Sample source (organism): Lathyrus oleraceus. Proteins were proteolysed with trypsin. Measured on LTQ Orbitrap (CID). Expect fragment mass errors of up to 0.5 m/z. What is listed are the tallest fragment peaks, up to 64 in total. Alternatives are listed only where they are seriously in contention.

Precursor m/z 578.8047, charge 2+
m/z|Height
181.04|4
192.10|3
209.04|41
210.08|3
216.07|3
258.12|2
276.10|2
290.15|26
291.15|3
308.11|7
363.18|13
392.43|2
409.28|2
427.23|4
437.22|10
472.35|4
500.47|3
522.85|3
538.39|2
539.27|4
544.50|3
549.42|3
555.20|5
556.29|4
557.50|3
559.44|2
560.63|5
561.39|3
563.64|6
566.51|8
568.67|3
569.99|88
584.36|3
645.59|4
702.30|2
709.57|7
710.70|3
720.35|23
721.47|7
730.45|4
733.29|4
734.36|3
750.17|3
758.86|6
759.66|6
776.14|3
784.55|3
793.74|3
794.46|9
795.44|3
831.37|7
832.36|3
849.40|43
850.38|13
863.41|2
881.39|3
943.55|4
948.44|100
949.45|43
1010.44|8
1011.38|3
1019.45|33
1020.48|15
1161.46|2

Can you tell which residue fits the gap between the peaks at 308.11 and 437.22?
The gap amounts to 129.11; the matching residue is glutamate (E) at residue mass 129.04.

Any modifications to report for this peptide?
None.

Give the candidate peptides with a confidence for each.
HAVEFPISEK 99%

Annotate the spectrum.
- a2+, 181.04
- b2+, 209.04
- y2-H2O+, 258.12
- y2+, 276.10
- b3-H2O+, 290.15
- b3+, 308.11
- y3+, 363.18
- b4+, 437.22
- y5-H2O+, 555.20
- precursor-H2O++, 569.99
- b5+, 584.36
- y6-H2O+, 702.30
- y6+, 720.35
- y6+ 13C, 721.47
- b7+, 794.46
- b7+ 13C, 795.44
- y7-H2O+, 831.37
- y7+, 849.40
- y7+ 13C, 850.38
- b8-H2O+, 863.41
- b8+, 881.39
- y8+, 948.44
- y8+ 13C, 949.45
- b9+, 1010.44
- b9+ 13C, 1011.38
- y9+, 1019.45
- y9+ 13C, 1020.48